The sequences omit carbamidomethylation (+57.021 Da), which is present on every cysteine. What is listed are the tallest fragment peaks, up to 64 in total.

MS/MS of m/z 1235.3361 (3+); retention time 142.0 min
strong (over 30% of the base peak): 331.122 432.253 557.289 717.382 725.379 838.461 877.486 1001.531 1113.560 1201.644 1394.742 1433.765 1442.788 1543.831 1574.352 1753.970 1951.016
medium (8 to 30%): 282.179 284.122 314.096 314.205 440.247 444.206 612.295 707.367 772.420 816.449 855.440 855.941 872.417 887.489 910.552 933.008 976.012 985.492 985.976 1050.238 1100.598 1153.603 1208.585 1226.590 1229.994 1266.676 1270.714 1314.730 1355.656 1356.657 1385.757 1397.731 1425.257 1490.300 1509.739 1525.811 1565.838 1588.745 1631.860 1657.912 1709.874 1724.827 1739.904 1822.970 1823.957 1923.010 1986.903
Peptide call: ILSQDPALPNDRLFEIQPITGAITVNAVGLDREK, 0.99
Molecular formula: C164H271N45O52; Error: -2.2 ppm; Bond coverage: 22 of 33; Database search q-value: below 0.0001; Protein match: Cadherin-1 (CDH1, A0A0E3DBY0); Protein positions: 327-360; Species: Sparus aurata; Precursor neutral mass: 3702.986 Da
Annotated peaks: 282.179 is int PAL, 284.122 is int DPA, 314.205 is b3, 331.122 is int SQD, 432.253 is y3, 440.247 is int QPIT, 444.206 is int LSQD, 557.289 is b5, 707.367 is b7-H2O, 717.382 is y6, 725.379 is b7, 772.420 is y15++, 816.449 is y7, 838.461 is b8, 855.440 is b15++, 855.941 is b15++ iso1, 877.486 is y17++, 887.489 is y8, 933.008 is y18-NH3++, 976.012 is b17++, 1001.531 is y9, 1100.598 is y10, 1201.644 is y11, 1270.714 is y23++, 1314.730 is y12, 1385.757 is y13, 1425.257 is y26-NH3++, 1433.765 is b13, 1442.788 is y14, 1490.300 is y27++, 1525.811 is y28++, 1543.831 is y15, 1565.838 is y29-NH3++, 1574.352 is y29++, 1631.860 is y30++, 1709.874 is b15, 1753.970 is y17, 1822.970 is b16, 1923.010 is a17, 1951.016 is b17

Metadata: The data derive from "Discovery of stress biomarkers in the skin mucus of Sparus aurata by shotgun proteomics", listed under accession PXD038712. Organism(s): Sparus aurata. Sample conditions: material: skin mucus; treatment: hypoxia. Digestion: trypsin. The measurements were made on Q Exactive.